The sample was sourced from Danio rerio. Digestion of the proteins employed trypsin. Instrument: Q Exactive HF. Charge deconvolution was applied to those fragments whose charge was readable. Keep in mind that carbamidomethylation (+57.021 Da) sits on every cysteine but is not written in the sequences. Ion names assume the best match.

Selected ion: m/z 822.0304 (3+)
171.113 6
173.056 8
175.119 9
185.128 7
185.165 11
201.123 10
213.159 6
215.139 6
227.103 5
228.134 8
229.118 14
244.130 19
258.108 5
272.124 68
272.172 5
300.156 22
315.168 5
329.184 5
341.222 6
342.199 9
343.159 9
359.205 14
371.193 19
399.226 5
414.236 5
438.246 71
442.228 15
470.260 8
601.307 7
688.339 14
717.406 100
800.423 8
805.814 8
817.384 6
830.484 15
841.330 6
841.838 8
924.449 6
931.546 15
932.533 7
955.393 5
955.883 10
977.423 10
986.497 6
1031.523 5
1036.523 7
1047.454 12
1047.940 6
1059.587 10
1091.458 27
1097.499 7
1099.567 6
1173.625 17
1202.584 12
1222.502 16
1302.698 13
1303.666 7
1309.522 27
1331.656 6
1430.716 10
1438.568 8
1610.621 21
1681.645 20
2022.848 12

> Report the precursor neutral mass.
Take the m/z, subtract 1.00728, multiply what remains by 3, and you get 2463.069 Da.

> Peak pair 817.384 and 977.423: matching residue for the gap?
It works out to 160.039, which fits cysteine (C) with carbamidomethylation (residue mass 160.031).

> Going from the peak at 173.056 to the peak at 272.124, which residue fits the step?
Difference 99.068, in line with valine (V) (residue mass 99.068).

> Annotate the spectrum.
438.25 y4+
601.31 y5+
688.34 y6+
817.38 y7+
977.42 y8+
1091.46 y9+
1222.50 y10+
1309.52 y11+
1438.57 y12+
1610.62 y14+
805.81 y14++
1681.65 y15+
841.33 y15++
955.39 y17++
2022.85 y18+
1047.45 y19++
173.06 b2+
272.12 b3+
371.19 b4+
442.23 b5+
244.13 a3+
414.24 a5+
171.11 int VA
185.13 int AI
201.12 int ID-CO
229.12 int ID
300.16 int AID
399.23 int VAID
841.84 y15++ M+1

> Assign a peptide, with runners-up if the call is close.
DGVVAIDLAGDESMNCESYPGHK
Posterior probability: 99%

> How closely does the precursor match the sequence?
Referenced to the computed m/z of 822.0300, the error is +0.5 ppm.

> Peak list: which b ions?
b2, b3, b4 and b5.

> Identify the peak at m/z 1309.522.
That peak, m/z 1309.522, is y11+: the last 11 residues (SMNCESYPGHK), charge 1+.